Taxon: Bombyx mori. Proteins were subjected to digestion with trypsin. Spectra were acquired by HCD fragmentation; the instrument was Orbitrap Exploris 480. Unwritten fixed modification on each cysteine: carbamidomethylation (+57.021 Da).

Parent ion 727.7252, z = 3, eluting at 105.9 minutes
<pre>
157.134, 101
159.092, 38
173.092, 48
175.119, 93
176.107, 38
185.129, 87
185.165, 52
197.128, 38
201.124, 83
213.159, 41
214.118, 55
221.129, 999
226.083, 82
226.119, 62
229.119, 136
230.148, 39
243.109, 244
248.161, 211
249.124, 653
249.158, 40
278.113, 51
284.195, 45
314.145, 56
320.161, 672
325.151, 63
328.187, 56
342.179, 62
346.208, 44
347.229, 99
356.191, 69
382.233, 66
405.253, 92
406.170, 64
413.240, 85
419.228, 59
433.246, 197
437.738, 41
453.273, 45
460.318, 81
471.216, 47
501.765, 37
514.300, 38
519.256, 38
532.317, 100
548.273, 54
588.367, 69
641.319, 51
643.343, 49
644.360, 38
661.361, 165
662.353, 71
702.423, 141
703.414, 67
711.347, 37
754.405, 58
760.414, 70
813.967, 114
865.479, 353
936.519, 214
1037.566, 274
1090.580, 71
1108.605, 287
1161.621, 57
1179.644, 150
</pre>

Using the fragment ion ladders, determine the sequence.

The precursor sits at m/z 727.7252 with charge 3+, so the neutral mass is 2180.154 Da.

y series, read from the C-terminus, starting from water plus a proton (19.018):
y2 248.161: +229.143 = possibly K + T (order not shown)
y3 347.229: +99.068 = V
y4 460.318: +113.089 = L/I
y5 588.367: +128.049 = Q
y6 702.423: +114.056 = N
y7 865.479: +163.056 = Y
y8 936.519: +71.040 = A
y9 1037.566: +101.047 = T
y10 1108.605: +71.039 = A
y11 1179.644: +71.039 = A
End of the y ladder to MH+: 1001.52 = residues left unassigned

b ladder, read from the N-terminal end, beginning with a proton (1.007):
b2 249.124: +248.117 = possibly F + T (order not shown)
b3 320.161: +71.037 = A
b4 433.246: +113.085 = L/I
b5 532.317: +99.071 = V
b6 661.361: +129.044 = E

The complement of y 1179.644 lies 341.16 from b 661.361: residues left unassigned

Putting the steps together: <gap 248.117>ALVE<gap 341.16>AATAYNQLV<gap 229.143>. This is not a full sequence. L is written for L/I.

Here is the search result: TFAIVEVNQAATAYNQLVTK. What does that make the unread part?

248.117 Da is TF, whose residues add up to 248.116.
341.16 Da is VNQ, whose residues add up to 341.170.
229.143 Da is TK, whose residues add up to 229.143.
Its calculated mass is 2180.148 Da, and the precursor gives 2180.154.

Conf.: near certain, 99%
Assignments: {"internal AI-CO": 157.13, "internal AT": 173.09, "internal AI": 185.13, "internal IV-CO": 185.17, "internal VT": 201.12, "internal IV": 213.16, "internal VN": 214.12, "a2+": 221.13, "internal VE": 229.12, "y2-H2O+": 230.15, "internal NQ": 243.11, "y2+": 248.16, "b2+": 249.12, "internal YN": 278.11, "internal NQA": 314.15, "b3+": 320.16, "internal VEV": 328.19, "internal VNQ": 342.18, "y3+": 347.23, "internal NQL": 356.19, "a4+": 405.25, "internal AIVE": 413.24, "b4+": 433.25, "y4+": 460.32, "b5-H2O+": 514.30, "internal YNQL": 519.26, "b5+": 532.32, "y5+": 588.37, "b6-H2O+": 643.34, "b6+": 661.36, "y6+": 702.42, "y7+": 865.48, "y8+": 936.52, "y9+": 1037.57, "y10-H2O+": 1090.58, "y10+": 1108.61, "y11-H2O+": 1161.62, "y11+": 1179.64}